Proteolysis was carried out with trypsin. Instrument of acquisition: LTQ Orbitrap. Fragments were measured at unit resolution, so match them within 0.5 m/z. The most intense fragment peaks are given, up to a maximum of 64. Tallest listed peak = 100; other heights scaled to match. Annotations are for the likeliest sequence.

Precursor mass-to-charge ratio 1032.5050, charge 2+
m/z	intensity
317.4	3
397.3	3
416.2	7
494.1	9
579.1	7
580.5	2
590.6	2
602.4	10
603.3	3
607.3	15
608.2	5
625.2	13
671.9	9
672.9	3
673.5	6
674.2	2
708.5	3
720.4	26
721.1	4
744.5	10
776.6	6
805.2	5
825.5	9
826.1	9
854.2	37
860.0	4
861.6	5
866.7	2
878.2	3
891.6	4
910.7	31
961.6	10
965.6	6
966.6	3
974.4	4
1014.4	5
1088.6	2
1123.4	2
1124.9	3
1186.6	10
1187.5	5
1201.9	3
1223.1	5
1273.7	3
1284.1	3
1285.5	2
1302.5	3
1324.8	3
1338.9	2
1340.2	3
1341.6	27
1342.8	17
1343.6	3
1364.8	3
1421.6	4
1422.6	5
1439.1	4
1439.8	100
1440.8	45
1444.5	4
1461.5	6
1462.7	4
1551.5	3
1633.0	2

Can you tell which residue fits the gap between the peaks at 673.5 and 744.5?
That is a gap of 71.0, so it matches alanine (A) (residue mass 71.0).

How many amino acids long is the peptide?
The peptide is 21 residues long.

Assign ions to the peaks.
317.4 -> y3 | 416.2 -> y4 | 602.4 -> y6 | 673.5 -> y7 | 744.5 -> y8 | 891.6 -> y9 | 1186.6 -> y12 | 1342.8 -> y14 | 671.9 -> y14^2 | 1439.8 -> y15 | 720.4 -> y15^2 | 825.5 -> y17^2 | 854.2 -> y18^2 | 910.7 -> y19^2 | 625.2 -> b6 | 1462.7 -> b15 | 776.6 -> y17-98^2 | 805.2 -> y18-98^2 | 397.3 -> b4-18 | 607.3 -> b6-18 | 961.6 -> b10-98 | 1364.8 -> b15-98 | 603.3 -> y6 13C | 608.2 -> b6-18 13C | 1187.5 -> y12 13C | 1343.6 -> y14 13C | 1440.8 -> y15 13C

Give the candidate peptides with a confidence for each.
EDLGPLPGVT(ph)GGFAAGEVGLK
Confidence in the match: almost certain, 99%

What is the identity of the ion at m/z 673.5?
m/z 673.5, ion y7, the last 7 residues (AGEVGLK), charge 1+.

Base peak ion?
m/z 1439.8 = y15; the last 15 residues (PGVTGGFAAGEVGLK), charge 1+.